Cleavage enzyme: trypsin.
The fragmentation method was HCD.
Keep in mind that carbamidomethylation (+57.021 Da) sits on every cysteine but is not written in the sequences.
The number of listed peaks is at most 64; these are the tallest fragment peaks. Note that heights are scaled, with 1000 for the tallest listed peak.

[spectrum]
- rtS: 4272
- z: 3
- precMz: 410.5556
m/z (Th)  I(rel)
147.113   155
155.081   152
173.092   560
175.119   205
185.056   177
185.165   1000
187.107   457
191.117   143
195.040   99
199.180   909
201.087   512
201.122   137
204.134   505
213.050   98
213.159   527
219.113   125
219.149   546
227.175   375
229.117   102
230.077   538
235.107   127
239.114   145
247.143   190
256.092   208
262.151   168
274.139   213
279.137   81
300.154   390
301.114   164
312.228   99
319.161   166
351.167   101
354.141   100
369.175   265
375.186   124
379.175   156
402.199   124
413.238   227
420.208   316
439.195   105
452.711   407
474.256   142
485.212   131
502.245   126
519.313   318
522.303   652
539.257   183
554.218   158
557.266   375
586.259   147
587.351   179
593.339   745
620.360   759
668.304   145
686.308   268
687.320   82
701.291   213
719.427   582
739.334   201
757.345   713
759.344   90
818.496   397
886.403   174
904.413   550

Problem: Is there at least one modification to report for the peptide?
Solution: Yep: deamidation on N9.

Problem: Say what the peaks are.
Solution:
147.113: y1
204.134: y2
319.161: y3
420.208: y4
557.266: y5
279.137: y5^2
686.308: y6
757.345: y7
379.175: y7^2
904.413: y8
452.711: y8^2
502.245: y9^2
227.175: b2
187.107: y2-NH3
402.199: y4-H2O
539.257: y5-H2O
668.304: y6-H2O
739.334: y7-H2O
886.403: y8-H2O
199.180: a2
354.141: int. HTN(deam)
439.195: int. AEHT
485.212: int. FAEH

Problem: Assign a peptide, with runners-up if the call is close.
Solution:
1. ILVFAEHTN(deam)GK	near certain